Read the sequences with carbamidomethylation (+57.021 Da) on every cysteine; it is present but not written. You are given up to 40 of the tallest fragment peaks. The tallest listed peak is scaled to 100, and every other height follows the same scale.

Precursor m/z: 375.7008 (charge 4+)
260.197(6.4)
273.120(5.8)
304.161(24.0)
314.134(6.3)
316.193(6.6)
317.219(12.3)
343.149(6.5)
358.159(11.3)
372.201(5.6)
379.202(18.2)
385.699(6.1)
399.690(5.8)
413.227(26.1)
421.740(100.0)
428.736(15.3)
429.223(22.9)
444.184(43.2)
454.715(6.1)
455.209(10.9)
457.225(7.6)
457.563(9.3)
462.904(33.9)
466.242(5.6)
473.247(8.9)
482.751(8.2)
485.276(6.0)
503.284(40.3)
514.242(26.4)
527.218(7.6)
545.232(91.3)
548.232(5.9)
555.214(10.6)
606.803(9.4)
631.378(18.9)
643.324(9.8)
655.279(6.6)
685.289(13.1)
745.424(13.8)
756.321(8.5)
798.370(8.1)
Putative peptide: LTGDRDPNKGEGLK (99%)
Modifications: none; Precursor mass error: +0.1 ppm; Share of listed intensity explained: 49%; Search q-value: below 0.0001; Measured neutral mass: 1498.774 Da; Order not fixed by the main ion series: G3-D6, G10-E11, L13-K14
Matched peaks: y2 260.20, y3 317.22, y5 503.28, y6 631.38, y6++ 316.19, y7 745.42, y8++ 421.74, y12++ 643.32, y12+++ 429.22, y13+++ 462.90, y5-H2O 485.28, y8-NH3++ 413.23, internal GDRD 444.18

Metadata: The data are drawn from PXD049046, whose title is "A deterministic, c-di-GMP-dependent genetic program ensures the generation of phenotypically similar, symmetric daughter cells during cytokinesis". Origin (species): Myxococcus xanthus. Sample details: material: cells; treatment: biotin 100 µM and cephalexin 35 µg/ml; time: 4 h; medium: 1% CTT liquid medium; extract: streptavidin enrichment of biotinylated proteins, on-bead tryptic digest. Digestion was done with trypsin. Peptides were fragmented with HCD and the spectra were recorded on Orbitrap Exploris 480.